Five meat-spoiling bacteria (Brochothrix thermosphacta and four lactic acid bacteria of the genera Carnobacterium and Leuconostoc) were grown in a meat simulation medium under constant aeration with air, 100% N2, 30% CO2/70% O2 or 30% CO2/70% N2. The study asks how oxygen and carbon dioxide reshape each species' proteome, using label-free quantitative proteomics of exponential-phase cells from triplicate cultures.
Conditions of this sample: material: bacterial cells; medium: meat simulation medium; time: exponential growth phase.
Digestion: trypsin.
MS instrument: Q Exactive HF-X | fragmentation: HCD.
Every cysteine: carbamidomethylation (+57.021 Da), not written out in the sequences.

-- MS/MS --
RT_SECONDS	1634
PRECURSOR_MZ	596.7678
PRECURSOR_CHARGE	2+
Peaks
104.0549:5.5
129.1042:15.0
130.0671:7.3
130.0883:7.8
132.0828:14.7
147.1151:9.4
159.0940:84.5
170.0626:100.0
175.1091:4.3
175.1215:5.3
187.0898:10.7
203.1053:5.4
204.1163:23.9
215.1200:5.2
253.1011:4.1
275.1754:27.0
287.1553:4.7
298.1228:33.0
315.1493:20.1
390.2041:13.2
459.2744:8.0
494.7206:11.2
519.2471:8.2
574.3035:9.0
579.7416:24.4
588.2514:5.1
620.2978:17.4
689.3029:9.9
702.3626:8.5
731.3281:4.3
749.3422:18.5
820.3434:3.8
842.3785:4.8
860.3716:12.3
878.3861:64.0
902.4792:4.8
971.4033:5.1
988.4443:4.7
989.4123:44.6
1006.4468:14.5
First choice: WQEETEDGAK 0.99
Mods: none
Monoisotopic mass: 1191.5044 Da
Error: +14.0 ppm
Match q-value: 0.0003
Peak identities:
129.1042: y1-H2O
130.0883: y1-NH3
147.1151: y1
159.0940: imm. W
275.1754: y3
287.1553: a2
298.1228: b2-NH3
315.1493: b2
390.2041: y4
494.7206: y9-H2O²⁺
519.2471: y5
588.2514: prec-NH3²⁺
620.2978: y6
731.3281: y7-H2O
749.3422: y7
860.3716: y8-H2O
878.3861: y8
988.4443: y9-H2O
989.4123: y9-NH3
1006.4468: y9